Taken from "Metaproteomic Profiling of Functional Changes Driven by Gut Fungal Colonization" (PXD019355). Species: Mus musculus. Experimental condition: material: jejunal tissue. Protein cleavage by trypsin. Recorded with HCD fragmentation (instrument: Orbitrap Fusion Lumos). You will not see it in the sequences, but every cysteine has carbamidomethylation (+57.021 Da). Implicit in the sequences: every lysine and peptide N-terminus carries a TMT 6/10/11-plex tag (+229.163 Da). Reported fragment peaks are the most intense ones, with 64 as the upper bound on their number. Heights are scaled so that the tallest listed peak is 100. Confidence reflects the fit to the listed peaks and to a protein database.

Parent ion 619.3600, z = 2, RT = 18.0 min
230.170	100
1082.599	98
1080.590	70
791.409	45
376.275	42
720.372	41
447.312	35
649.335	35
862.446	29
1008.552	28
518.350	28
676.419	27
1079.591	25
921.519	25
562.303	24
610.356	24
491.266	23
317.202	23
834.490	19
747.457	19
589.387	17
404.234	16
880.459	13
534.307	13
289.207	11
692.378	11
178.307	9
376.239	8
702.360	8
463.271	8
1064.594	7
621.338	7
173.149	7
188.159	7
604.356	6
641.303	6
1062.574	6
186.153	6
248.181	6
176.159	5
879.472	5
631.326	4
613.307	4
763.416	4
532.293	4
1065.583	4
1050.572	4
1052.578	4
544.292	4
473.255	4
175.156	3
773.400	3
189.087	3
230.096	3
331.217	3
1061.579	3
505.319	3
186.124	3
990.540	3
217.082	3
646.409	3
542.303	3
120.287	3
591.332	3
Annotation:
  376.275 y1
  447.312 y2
  518.350 y3
  589.387 y4
  676.419 y5
  747.457 y6
  834.490 y7
  921.519 y8
  317.202 b1
  404.234 b2
  491.266 b3
  562.303 b4
  649.335 b5
  720.372 b6
  791.409 b7
  862.446 b8
  473.255 b3-H2O
  544.292 b4-H2O
  631.326 b5-H2O
  702.360 b6-H2O
  773.400 b7-H2O
  289.207 a1
  376.239 a2
  463.271 a3
  534.307 a4
  621.338 a5
  692.378 a6
  763.416 a7
  610.356 precursor-H2O++
  230.170 whole tag
ID: SSSASAAAK
Estimated confidence: 99%
PTMs: only the fixed ones
Mass error: -2.0 ppm
Backbone bonds with an ion: 8 of 8
Species: Mus musculus
Precursor neutral mass: 1236.705 Da
Stretches of unproven order: none